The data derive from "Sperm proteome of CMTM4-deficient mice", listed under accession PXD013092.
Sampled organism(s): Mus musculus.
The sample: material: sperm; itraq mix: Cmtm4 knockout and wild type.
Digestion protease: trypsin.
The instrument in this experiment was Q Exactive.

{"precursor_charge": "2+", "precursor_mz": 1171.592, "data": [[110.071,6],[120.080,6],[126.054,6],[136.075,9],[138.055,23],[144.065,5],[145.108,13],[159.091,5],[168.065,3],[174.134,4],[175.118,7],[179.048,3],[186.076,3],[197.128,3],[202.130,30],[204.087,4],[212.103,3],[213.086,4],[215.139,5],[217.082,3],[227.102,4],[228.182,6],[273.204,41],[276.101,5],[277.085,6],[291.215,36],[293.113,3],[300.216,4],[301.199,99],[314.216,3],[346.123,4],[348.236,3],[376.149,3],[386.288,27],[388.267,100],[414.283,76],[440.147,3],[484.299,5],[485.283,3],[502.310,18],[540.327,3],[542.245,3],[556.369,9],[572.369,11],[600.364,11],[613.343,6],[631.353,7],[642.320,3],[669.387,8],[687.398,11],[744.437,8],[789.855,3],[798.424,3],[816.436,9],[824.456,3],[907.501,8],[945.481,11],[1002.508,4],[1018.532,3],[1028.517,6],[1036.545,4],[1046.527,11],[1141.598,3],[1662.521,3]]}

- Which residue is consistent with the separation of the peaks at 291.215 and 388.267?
  Peak-to-peak difference 97.052; matches proline (P), residue mass 97.053.

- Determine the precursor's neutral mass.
  2341.169 Da, from (m/z − 1.00728) × 2.

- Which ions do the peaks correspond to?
  291.215 y1
388.267 y2
502.310 y3
631.353 y4
744.437 y5
907.501 y6
1036.545 y7
202.130 b1
301.199 b2
414.283 b3
600.364 b4
687.398 b5
816.436 b6
945.481 b7
1046.527 b8
484.299 y3-18
485.283 y3-17
613.343 y4-18
1018.532 y7-18
669.387 b5-18
798.424 b6-18
1028.517 b8-18
1141.598 b9-18
174.134 a1
273.204 a2
386.288 a3
572.369 a4
197.128 TL-18 internal
212.103 NP internal
215.139 TL internal
217.082 SE internal
277.085 M[+15.9949]E internal
293.113 EY internal
346.123 SEE internal
440.147 M[+15.9949]EY internal
136.075 imm. Y
159.091 imm. W
145.108 intact tag

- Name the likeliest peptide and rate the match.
  [+144.1021]-GVIWSEETLM[+15.9949]EYLENPK[+144.1021]
How sure: confident

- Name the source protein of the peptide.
  Cytochrome c, testis-specific (Cyct, P00015), residues 57 to 73.